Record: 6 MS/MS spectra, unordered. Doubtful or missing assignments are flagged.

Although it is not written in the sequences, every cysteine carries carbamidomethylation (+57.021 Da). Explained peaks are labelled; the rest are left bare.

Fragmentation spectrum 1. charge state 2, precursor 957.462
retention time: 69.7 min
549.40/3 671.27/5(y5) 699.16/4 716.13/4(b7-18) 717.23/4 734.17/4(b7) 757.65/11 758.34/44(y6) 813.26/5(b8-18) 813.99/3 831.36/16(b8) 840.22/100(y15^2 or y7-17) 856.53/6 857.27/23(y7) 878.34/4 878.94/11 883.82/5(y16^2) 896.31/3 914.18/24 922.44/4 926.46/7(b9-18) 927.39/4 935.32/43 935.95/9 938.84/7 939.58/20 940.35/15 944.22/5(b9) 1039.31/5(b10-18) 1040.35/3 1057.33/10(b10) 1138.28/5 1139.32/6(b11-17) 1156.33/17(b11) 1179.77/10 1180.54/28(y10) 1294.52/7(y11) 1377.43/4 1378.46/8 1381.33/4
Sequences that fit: {"FSPNSSNPIIVSCGWDK[+6.0201]": 0.99}
PTMs: a heavy SILAC label on K17
Elemental formula: C78[13C]6H126N22O27S
Calculated monoisotopic mass: 1912.9085 Da
Matched intensity: 58%
Precursor neutral mass: 1912.909 Da
Stretches of unproven order: S2-S6, C13-K17

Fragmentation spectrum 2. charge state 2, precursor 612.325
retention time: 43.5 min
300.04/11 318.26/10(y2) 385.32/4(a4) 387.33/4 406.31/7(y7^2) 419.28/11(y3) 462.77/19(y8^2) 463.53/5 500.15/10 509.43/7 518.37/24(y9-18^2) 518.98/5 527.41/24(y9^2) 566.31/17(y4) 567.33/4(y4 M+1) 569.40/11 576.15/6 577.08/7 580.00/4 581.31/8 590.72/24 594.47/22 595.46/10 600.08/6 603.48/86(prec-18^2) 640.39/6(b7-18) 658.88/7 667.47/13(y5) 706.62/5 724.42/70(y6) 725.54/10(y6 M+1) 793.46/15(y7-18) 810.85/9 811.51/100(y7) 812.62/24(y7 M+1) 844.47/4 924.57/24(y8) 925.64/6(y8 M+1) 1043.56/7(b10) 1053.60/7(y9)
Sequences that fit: {"GLEISGTFTHR[+6.0201]": 0.99}
PTMs: a heavy SILAC label on R11
Elemental formula: C47[13C]6H84N16O17
Calculated monoisotopic mass: 1222.6402 Da
Matched intensity: 75%
Precursor neutral mass: 1222.635 Da
Stretches of unproven order: G1-L2

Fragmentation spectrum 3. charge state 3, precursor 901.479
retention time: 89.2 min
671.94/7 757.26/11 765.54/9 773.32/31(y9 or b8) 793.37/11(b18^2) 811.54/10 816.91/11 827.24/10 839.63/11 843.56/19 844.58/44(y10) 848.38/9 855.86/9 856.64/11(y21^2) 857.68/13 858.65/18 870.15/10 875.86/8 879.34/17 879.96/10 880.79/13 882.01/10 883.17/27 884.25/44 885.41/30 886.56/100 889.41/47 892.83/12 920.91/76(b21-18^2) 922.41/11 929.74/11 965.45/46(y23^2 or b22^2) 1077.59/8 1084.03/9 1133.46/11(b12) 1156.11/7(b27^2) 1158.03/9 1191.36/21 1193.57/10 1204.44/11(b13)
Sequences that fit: {"AFLADPSAFAAAAPAAAATTAAPAAAAAPAK[+6.0201]": 0.30, "anything else": 0.70}
Precursor neutral mass: 2701.415 Da

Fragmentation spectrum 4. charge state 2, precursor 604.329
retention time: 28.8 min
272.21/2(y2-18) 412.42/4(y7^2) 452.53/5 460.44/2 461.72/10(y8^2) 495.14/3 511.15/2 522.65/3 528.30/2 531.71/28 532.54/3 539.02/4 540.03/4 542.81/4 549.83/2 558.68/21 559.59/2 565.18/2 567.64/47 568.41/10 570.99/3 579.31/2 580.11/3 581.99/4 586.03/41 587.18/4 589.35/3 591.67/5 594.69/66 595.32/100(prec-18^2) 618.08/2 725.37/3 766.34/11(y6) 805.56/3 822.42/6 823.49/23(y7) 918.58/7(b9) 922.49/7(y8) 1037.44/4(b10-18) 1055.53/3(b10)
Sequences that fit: {"EGVVGPELHHK[+6.0201]": 0.99}
PTMs: a heavy SILAC label on K11
Elemental formula: C47[13C]6H84N16O16
Calculated monoisotopic mass: 1206.6452 Da
Matched intensity: 37%
Precursor neutral mass: 1206.643 Da
Stretches of unproven order: E1-V3, P6-H9

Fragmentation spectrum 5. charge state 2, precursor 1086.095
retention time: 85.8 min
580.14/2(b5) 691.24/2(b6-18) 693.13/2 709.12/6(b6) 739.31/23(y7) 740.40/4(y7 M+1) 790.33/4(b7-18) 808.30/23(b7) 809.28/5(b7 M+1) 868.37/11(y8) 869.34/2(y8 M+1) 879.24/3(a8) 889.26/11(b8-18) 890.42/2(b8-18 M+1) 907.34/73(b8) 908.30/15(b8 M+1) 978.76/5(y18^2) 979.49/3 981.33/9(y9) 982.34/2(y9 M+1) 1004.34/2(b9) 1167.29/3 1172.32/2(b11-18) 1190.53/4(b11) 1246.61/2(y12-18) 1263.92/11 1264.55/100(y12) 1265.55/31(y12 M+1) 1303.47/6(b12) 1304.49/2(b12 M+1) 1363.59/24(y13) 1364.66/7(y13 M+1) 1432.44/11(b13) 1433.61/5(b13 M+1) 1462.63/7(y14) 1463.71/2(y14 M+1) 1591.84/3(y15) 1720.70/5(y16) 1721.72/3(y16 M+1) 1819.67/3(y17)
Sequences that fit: {"TLHVEEVVPSVIEPSFGLGR[+6.0201]": 0.99}
PTMs: a heavy SILAC label on R20
Elemental formula: C92[13C]6H157N25O30
Calculated monoisotopic mass: 2170.1729 Da
Matched intensity: 96%
Precursor neutral mass: 2170.175 Da
Stretches of unproven order: T1-L2, S10-V11, P14-R20

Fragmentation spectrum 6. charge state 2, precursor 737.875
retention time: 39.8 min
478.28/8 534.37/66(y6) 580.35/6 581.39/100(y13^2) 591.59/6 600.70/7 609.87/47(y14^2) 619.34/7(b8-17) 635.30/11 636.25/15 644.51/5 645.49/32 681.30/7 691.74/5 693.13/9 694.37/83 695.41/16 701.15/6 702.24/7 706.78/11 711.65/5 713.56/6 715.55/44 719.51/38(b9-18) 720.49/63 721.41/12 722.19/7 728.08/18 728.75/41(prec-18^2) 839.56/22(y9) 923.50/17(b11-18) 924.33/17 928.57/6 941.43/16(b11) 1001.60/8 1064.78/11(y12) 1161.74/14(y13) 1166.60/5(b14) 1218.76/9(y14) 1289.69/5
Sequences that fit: {"GAQGPPGATGFPGAAGR[+6.0201]": 0.90}
PTMs: a heavy SILAC label on R17
Elemental formula: C57[13C]6H97N21O20
Calculated monoisotopic mass: 1473.7420 Da
Matched intensity: 48%
Precursor neutral mass: 1473.735 Da
Stretches of unproven order: G1-Q3, P6-A8, T9-F11, P12-A14, A15-R17

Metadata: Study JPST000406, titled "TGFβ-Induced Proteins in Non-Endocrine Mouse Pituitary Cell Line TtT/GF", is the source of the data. Species: Mus musculus. Protein cleavage by trypsin. The instrument was LTQ Orbitrap. Fragments were measured at unit resolution, so match them within 0.5 m/z.